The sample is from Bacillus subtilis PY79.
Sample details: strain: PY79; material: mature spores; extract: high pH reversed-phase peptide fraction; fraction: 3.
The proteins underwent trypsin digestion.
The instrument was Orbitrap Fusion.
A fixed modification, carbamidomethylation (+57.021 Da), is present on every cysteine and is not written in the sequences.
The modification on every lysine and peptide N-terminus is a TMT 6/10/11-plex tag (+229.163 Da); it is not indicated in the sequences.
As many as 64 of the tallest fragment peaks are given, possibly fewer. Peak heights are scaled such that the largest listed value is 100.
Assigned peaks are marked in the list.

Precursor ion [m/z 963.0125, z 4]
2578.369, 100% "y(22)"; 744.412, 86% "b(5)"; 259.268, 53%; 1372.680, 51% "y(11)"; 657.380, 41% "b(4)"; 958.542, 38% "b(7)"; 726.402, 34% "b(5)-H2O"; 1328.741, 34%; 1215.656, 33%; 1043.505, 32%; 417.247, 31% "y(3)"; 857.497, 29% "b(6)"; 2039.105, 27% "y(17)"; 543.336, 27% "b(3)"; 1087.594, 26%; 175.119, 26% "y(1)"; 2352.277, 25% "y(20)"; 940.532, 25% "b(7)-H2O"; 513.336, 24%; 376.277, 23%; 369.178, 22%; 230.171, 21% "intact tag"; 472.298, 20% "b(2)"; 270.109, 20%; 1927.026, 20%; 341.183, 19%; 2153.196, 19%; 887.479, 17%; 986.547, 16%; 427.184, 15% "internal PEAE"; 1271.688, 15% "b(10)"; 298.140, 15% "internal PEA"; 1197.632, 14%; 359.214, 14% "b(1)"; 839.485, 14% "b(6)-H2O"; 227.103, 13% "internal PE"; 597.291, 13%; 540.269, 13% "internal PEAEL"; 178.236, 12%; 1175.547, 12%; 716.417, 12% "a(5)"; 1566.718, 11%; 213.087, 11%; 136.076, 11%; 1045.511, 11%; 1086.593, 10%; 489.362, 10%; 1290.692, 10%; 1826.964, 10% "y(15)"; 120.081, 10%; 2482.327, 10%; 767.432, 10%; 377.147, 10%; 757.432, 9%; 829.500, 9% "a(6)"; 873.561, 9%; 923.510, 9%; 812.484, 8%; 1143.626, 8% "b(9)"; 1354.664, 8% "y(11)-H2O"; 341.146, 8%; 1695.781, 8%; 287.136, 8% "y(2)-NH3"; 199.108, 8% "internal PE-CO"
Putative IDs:
1. EIANSITANQPEAELIVLLIDERPEEVTDIER (confidence 90%)
Molecular formula: C164[13C]4H279N42[15N]O59
Intensity explained: 56%
Cleavages seen: 15 of 31
Order not fixed by the main ion series: A8-N9, P11-E12, A13-L15, I16-V17, L18-D21, E22-D29, I30-E31